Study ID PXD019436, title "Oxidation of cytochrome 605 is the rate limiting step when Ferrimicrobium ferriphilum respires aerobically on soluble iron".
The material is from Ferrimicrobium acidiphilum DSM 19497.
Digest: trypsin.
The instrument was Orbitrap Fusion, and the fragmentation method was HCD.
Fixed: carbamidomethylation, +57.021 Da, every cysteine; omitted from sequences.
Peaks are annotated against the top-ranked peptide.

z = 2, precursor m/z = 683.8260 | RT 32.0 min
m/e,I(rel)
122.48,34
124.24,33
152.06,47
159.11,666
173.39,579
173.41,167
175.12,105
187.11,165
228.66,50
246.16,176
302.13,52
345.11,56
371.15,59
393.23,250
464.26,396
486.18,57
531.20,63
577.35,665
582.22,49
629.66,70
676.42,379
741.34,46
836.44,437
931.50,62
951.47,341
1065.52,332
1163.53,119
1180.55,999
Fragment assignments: 175.12: y1, 246.16: y2, 393.23: y3, 464.26: y4, 577.35: y5, 676.42: y6, 836.44: y7, 951.47: y8, 1065.52: y9, 1180.55: y10, 187.11: b2, 302.13: b3, 1163.53: y10-17, 159.11: a2, 345.11: int DND
ID: SVDNDCVLAFAR, confident, 99%
Molecular formula: C57H91N17O20S | Theoretical neutral mass: 1365.6347 Da | Intensity explained: 80% | Bonds covered: 10 of 11 | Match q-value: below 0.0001 | Source protein: maltose alpha-D-glucosyltransferase (treS, A0A0D8FYM6) | Residues: 477-488 | Species: Ferrimicrobium acidiphilum | Termini: one end was not made by the enzyme